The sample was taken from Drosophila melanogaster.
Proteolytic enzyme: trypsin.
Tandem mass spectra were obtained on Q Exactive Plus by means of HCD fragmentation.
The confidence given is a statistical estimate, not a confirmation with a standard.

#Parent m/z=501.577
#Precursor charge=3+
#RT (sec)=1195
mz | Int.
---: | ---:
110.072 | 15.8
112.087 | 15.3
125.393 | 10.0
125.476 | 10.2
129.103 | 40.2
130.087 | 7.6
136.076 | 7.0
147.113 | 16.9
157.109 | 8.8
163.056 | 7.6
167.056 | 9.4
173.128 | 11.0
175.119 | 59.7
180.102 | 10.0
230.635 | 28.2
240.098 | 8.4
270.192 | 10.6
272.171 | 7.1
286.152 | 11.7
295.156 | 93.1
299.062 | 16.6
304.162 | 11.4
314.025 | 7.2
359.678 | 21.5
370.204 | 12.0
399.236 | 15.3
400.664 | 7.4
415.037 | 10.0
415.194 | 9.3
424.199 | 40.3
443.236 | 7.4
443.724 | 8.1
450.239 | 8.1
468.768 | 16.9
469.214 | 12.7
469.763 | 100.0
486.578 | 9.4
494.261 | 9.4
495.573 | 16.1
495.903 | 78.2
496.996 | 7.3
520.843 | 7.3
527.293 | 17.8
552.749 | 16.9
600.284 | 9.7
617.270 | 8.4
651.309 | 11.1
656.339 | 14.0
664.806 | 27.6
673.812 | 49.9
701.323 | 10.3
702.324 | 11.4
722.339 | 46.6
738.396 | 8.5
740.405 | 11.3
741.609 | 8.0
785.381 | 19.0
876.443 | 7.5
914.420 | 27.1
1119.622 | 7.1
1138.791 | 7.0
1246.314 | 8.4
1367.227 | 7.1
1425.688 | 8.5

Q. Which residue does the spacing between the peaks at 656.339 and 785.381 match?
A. Gap of 129.042 observed, consistent with residue mass 129.043 for glutamine (Q) with deamidation.

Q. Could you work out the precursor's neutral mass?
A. Using (m/z − 1.00728) × 3, the mass is 1501.709 Da.

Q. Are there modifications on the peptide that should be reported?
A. Yes. Modification list: deamidation on Q6.

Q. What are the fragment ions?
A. y1 +R 175.119, y2 +E 304.162, y3++ +R 230.635, y4++ +E 295.156, y5++ +E 359.678, y6++ +Q[+0.9840] 424.199, y8++ +QE 552.749, y9++ +E 617.270, y10++ +L 673.812, b2 +RL 270.192, b3 +E 399.236, b4 +Q 527.293, b5 +E 656.339, b6 +Q[+0.9840] 785.381, b7 +E 914.420, b9++ +ER 600.284, b10++ +E 664.806, y1-H2O 157.109, y2-H2O 286.152, y3-NH3 443.236, y5-NH3 701.323, y6-H2O++ 415.194, p-H2O+++ 495.573, p-NH3+++ 495.903, immonium R-NH3 112.087

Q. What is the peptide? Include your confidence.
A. RLEQEQ[+0.9840]EERER
Match confidence: 0.99

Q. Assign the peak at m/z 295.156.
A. The signal at m/z 295.156 is annotated y4++: the last 4 residues (ERER), charge 2+.

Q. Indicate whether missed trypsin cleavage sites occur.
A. n = 2; after R1 and R9.